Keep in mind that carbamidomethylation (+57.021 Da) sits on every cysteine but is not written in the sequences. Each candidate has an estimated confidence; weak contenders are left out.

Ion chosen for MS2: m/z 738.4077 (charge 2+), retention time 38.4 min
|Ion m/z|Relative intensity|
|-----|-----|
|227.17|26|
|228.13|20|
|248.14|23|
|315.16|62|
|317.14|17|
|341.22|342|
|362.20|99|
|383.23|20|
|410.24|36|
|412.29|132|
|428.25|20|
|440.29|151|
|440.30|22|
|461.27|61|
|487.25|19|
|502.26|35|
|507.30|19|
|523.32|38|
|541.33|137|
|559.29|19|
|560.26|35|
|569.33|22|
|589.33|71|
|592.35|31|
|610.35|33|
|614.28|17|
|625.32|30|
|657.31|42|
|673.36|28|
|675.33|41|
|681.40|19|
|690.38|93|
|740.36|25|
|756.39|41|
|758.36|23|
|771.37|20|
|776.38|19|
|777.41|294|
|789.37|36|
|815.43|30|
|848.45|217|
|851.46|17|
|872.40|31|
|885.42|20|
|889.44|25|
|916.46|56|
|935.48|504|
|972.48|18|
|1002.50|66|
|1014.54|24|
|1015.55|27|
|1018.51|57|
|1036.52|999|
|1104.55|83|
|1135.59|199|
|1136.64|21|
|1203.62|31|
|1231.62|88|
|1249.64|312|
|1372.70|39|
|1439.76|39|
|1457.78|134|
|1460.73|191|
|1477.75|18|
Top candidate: LINVTSASTQVTNK [0.99]
Formula: C62H110N18O23
Calculated mass: 1474.7991 Da
Error: +1.2 ppm
Bonds covered: 10 of 13
Neutral mass: 1474.801 Da
Order not shown by the fragments: T12-K14
Labelled peaks: y3 = 362.20, y4 = 461.27, y5 = 589.33, y6 = 690.38, y7 = 777.41, y8 = 848.45, y9 = 935.48, y10 = 1036.52, y11 = 1135.59, y12 = 1249.64, y12++ = 625.32, b2 = 227.17, b3 = 341.22, b4 = 440.29, b5 = 541.33, b10 = 1015.55, y6-NH3 = 673.36, y10-H2O = 1018.51, y11-H2O++ = 559.29, y12-H2O = 1231.62, b5-H2O = 523.32, b6-H2O = 610.35, a4 = 412.29, internal IN = 228.13, internal NVT = 315.16, internal INVT = 428.25

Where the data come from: Protease for the digest: trypsin. MS instrument: timsTOF Pro.